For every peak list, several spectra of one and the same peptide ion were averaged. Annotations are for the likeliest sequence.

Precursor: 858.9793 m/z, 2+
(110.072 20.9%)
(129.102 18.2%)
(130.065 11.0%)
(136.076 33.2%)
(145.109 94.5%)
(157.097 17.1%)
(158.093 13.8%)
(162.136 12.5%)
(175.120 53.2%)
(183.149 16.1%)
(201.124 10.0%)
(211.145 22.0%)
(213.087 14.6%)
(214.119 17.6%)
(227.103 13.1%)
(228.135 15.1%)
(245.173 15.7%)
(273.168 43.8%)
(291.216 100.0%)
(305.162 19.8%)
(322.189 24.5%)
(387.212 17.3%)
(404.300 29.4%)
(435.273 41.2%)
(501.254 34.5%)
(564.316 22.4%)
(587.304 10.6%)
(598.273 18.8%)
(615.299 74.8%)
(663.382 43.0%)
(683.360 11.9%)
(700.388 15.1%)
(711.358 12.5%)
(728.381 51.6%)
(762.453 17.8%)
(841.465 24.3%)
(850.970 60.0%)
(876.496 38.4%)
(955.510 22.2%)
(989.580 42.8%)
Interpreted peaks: 145.109 -> cleaved tag, 615.299 -> b4, 175.120 -> y1, 728.381 -> b5, 273.168 -> b1, 663.382 -> y5, 989.580 -> y8, 435.273 -> y3, 876.496 -> y7, 501.254 -> b3, 322.189 -> y2, 841.465 -> b6, 564.316 -> y4, 955.510 -> b7, 305.162 -> y2-NH3, 598.273 -> b4-NH3, 762.453 -> y6, 214.119 -> internal-NV, 387.212 -> b2, 245.173 -> a1, 228.135 -> internal-NL, 700.388 -> a5, 158.093 -> y1-NH3, 711.358 -> b5-NH3, 587.304 -> a4
Shortlist:
1. [iTRAQ4plex]-QNNNLLNVVEIFR, confident
Calculated mass: 1715.9441 Da | Matched intensity: 67% | Cleavages seen: 12 of 12 | Order taken from the database: none

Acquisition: The sample was sourced from Plasmodium falciparum. The technique used to fragment the peptides was HCD.